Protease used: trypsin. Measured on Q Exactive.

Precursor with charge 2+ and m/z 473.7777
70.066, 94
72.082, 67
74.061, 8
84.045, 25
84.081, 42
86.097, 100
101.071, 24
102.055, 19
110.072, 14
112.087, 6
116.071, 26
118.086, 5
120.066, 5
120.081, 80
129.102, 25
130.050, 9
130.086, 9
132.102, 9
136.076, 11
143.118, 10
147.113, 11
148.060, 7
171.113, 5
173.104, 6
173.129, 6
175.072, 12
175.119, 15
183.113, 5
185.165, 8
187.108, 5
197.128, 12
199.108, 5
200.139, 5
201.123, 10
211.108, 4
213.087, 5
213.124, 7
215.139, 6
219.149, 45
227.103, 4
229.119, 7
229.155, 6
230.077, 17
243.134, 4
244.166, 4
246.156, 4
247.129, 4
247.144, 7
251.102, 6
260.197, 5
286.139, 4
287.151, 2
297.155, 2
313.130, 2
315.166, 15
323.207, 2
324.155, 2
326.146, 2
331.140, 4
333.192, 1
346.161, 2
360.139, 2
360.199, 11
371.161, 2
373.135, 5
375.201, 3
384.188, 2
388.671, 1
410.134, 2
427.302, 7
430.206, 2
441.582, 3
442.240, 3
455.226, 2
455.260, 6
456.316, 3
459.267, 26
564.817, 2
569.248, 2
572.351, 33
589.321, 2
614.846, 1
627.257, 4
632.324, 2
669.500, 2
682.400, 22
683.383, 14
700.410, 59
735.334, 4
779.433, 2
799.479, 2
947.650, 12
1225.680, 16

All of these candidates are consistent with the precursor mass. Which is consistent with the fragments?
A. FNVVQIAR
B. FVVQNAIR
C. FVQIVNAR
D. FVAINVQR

Select C (FVQIVNAR).

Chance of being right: 99%
Interpreted peaks:
72.082,imm(V)
84.045,imm(Q-NH3)
86.097,imm(L/I)
101.071,imm(Q)
112.087,imm(R-NH3)
120.081,imm(F)
175.119,y1
219.149,a2
246.156,y2
247.144,b2
360.199,y3
375.201,b3
442.240,y4-NH3
455.260,QIVN internal
459.267,y4
572.351,y5
683.383,b6-H2O
700.410,y6
799.479,y7